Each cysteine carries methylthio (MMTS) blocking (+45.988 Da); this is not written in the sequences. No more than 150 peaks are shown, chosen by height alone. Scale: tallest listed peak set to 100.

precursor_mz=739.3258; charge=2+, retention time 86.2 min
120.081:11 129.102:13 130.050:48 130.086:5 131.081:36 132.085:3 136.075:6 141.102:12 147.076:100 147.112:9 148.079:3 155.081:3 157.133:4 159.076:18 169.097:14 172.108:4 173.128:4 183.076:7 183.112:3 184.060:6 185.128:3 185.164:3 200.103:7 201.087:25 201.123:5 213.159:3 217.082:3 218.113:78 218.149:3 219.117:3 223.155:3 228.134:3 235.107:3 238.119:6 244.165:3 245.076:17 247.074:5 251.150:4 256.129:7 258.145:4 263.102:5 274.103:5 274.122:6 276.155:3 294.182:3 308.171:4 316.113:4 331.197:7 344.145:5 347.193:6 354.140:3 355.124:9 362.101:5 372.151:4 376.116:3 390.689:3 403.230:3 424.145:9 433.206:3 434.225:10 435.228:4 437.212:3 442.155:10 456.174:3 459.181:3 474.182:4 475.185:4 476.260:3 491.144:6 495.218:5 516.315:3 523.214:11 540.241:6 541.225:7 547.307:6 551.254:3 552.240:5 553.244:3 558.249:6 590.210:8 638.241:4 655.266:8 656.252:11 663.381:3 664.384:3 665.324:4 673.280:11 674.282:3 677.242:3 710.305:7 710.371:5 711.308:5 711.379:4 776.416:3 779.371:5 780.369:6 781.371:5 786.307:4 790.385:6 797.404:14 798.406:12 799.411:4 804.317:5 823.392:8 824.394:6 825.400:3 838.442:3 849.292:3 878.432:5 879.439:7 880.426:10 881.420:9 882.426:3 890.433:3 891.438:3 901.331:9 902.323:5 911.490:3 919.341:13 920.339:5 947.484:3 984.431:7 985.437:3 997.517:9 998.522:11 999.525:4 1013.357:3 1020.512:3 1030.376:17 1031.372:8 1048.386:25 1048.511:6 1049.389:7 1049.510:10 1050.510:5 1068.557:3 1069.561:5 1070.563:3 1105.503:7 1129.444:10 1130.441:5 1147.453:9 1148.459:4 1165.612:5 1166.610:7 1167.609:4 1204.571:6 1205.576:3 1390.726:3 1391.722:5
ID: QAGDSVDMDEVIAQ
Confidence in the match: confident
PTMs: none; Chemical formula: C59H96N16O26S; Calculated monoisotopic mass: 1476.6402 Da; Explained intensity: 48%; Backbone bonds with an ion: 11 of 13; Neutral mass: 1476.637 Da; Specificity: one end was not made by the enzyme; Order taken from the database: Q1-A2, G3-D4
Annotated peaks: 147.076: y1, 218.113: y2, 130.050: y1-NH3, 1048.386: b10, 201.087: y2-NH3, 245.076: int(DE), 1030.376: b10-H2O, 919.341: b9, 656.252: b7-NH3, 673.280: b7, 1129.444: b11-H2O, 442.155: b5-NH3, 1147.453: b11, 901.331: b9-H2O, 355.124: b4-NH3, 1031.372: b10-H2O isotope, 655.266: b7-H2O, 200.103: b2, 1049.389: b10 isotope, 331.197: y3, 183.076: b2-NH3, 541.225: b6-NH3, 491.144: int(DMDE), 558.249: b6, 540.241: b6-H2O, 362.101: int(DMD), 344.145: int(DEV), 902.323: b9-NH3, 247.074: int(DM), 1130.441: b11-H2O isotope, 920.339: b9 isotope, 804.317: b8, 372.151: b4, 786.307: b8-H2O, 157.133: int(IA-CO), 475.185: int(MDEV), 1148.459: b11 isotope, 172.108: a2, 354.140: b4-H2O, 213.159: int(VI), 376.116: int(MDE), 185.164: int(VI-CO), 674.282: b7 isotope, 219.117: y2 isotope, 148.079: y1 isotope, 185.128: int(IA), 459.181: b5, 217.082: int(DE-CO)

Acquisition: Material from Marchantia polymorpha was analysed. Cleavage enzyme: trypsin. The mass spectrometer used was Orbitrap Exploris 480, with HCD as the fragmentation method.